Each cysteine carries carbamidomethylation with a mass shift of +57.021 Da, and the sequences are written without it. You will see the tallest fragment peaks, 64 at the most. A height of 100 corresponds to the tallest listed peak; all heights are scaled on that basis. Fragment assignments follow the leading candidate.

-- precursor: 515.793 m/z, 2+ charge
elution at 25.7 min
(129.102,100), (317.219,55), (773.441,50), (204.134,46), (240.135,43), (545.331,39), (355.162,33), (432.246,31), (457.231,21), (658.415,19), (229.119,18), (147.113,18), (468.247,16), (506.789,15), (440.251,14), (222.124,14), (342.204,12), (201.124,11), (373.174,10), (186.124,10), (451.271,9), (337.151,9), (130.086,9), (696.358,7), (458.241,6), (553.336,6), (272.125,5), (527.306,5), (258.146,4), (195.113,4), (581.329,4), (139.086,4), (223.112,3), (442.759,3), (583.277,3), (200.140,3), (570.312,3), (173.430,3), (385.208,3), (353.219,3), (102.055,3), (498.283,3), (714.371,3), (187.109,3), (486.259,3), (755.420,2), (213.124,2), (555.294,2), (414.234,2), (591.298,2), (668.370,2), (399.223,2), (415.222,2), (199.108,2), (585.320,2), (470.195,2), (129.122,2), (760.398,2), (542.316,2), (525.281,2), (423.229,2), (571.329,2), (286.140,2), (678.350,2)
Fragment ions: {"147.113": "y_1 +K", "204.134": "y_2 +G", "317.219": "y_3 +L", "432.246": "y_4 +D", "545.331": "y_5 +L", "658.415": "y_6 +I", "773.441": "y_7 +D", "451.271": "y_8 2+ +K", "258.146": "b_2 +EK", "373.174": "b_3 +D", "486.259": "b_4 +I", "714.371": "b_6 +LD", "414.234": "b_7 2+ +L", "129.102": "y_1-H2O", "130.086": "y_1-NH3", "186.124": "y_2-H2O", "187.109": "y_2-NH3", "415.222": "y_4-NH3", "755.420": "y_7-H2O", "442.759": "y_8-NH3 2+", "240.135": "b_2-H2O", "355.162": "b_3-H2O", "468.247": "b_4-H2O", "581.329": "b_5-H2O", "696.358": "b_6-H2O", "102.055": "a_1", "506.789": "precursor-H2O 2+", "201.124": "int DI-CO", "229.119": "int DI", "286.140": "int DLG", "342.204": "int DIL", "399.223": "int LDLG", "457.231": "int DILD"}
Leading candidate: EKDILDLGK
Assignment confidence: 99%
Alternatives: -
PTMs: none
Chemical formula: C45H79N11O16
Backbone bonds with an ion: 8 of 8
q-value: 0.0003
From protein: Metallo-beta-lactamase domain protein (fprA, D5RFV7)
Position in protein: 128-136

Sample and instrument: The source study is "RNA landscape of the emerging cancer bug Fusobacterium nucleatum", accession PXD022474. Organism(s): Fusobacterium nucleatum subsp. nucleatum ATCC 23726. Sample conditions: strain: ATCC 23726. Digested with trypsin. The spectra come from Orbitrap Fusion, and fragmentation was by HCD.